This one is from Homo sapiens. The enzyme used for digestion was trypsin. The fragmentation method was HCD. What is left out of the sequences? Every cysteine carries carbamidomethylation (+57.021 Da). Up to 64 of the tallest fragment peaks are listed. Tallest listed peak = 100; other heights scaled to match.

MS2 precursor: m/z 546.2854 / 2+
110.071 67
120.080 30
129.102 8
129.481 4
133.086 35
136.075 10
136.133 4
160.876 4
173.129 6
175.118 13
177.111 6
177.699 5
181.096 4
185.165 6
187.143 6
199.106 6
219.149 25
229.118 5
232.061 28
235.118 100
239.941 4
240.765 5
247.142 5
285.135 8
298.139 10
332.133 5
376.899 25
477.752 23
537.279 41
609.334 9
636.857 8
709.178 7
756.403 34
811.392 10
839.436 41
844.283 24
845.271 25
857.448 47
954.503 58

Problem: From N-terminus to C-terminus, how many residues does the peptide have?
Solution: Number of residues: 9.

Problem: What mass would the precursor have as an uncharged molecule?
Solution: Mass (neutral) 1090.556 Da, computed as (m/z − 1.00728) × 2.

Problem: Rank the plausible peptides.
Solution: HPTFSIYAR
Confidence in the match: 0.99
Close rivals: none found

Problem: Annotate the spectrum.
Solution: 110.07: imm H, 120.08: imm F, 136.08: imm Y, 175.12: y1, 181.10: internal PT-18, 199.11: internal PT, 235.12: b2, 477.75: y8^2, 537.28: precursor-18^2, 609.33: y5, 756.40: y6, 839.44: y7-18, 857.45: y7, 954.50: y8

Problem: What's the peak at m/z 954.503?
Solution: Ion: y8. m/z: 954.503. Corresponds to the last 8 residues (PTFSIYAR), charge 1+.

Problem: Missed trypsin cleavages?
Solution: None.